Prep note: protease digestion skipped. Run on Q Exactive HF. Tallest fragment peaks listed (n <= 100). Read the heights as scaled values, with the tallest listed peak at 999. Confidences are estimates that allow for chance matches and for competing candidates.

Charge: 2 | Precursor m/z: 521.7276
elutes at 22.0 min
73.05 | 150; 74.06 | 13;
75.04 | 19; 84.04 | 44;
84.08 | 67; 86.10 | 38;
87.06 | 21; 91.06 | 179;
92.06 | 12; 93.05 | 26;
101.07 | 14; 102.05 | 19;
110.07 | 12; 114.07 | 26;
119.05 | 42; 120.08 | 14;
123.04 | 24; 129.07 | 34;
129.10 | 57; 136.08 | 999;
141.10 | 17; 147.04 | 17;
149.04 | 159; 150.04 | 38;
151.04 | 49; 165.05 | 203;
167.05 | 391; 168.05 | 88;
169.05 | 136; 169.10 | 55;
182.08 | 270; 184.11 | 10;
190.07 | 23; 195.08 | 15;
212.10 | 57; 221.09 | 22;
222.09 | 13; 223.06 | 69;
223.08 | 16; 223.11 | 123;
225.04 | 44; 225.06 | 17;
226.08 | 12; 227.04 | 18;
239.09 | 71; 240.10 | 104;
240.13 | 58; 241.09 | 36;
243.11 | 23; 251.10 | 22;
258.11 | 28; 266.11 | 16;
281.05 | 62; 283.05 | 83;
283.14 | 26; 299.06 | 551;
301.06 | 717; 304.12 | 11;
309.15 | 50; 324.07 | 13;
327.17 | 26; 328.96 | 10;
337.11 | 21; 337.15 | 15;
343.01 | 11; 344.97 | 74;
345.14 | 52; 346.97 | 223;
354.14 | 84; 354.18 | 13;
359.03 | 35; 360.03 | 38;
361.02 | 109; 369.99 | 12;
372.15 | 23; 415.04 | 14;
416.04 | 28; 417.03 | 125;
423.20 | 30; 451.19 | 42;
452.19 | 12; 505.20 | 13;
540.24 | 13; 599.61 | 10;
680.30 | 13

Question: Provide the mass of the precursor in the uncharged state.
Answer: The m/z less the proton mass (1.00728), all multiplied by 2, is 1041.441 Da.

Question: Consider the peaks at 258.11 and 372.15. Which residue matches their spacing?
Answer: With a residue mass of 114.04, asparagine (N) matches the gap of 114.04.

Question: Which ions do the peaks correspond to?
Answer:
182.08 → y1
345.14 → y2
258.11 → b2
372.15 → b3
540.24 → b5
240.10 → b2-H2O
354.14 → b3-H2O
451.19 → b4-H2O
680.30 → b7-H2O
102.05 → a1
240.13 → internal-PAA
283.14 → internal-NPA
327.17 → internal-PAAS
354.18 → internal-NPAA
84.04 → immonium E-H2O
87.06 → immonium N
101.07 → immonium Q
136.08 → immonium Y

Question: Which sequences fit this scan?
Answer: EQNPAASYY
Estimated confidence: 95%

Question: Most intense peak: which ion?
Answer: m/z 136.08 is labelled immonium Y, which refers to the immonium ion of tyrosine.

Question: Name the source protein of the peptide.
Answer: F-BAR domain only protein 2 (FCHO2, Q0JRZ9), residues 644 to 652.

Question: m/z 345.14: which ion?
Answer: At m/z 345.14 the ion is y2, which denotes the last 2 residues (YY), charge 1+.